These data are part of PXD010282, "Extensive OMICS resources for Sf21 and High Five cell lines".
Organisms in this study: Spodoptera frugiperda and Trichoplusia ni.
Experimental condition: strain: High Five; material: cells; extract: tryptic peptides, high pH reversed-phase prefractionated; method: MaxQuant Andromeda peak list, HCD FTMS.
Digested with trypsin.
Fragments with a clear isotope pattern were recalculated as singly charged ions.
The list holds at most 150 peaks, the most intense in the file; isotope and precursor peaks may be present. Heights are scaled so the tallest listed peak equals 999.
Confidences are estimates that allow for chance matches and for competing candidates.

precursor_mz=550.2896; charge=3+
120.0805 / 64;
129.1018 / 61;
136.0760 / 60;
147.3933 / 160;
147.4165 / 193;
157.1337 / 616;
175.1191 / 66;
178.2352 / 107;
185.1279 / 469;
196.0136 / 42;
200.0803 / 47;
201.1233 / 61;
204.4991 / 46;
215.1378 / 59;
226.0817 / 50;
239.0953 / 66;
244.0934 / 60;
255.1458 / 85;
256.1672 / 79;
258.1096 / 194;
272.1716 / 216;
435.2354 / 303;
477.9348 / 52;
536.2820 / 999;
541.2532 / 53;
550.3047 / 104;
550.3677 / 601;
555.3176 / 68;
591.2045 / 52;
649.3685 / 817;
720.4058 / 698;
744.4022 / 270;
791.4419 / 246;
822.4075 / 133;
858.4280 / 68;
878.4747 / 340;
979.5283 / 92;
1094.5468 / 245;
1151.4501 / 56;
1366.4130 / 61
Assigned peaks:
y(1) +R 175.1191
y(2) +P 272.1716
y(3) +Y 435.2354
y(4) +T 536.2820
y(5) +L 649.3685
y(6) +A 720.4058
y(7) +A 791.4419
y(8) +S 878.4747
y(9) +T 979.5283
y(10) +D 1094.5468
b(2) +AL 185.1279
b(3) +A 256.1672
b(6) +ADL 555.3176
b(9) +DTS 858.4280
y(2)-NH3 255.1458
a(2) 157.1337
internal LT 215.1378
internal AAD 258.1096
immonium Y 136.0760
Top hit: ALAADLDTSAALTYPR
P(correct): 99%
PTMs: none
Calculated mass: 1647.8468 Da
Error: +0.1 ppm
Share of listed intensity explained: 71%
Cleavages seen: 12 of 15
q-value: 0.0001
Measured neutral mass: 1647.847 Da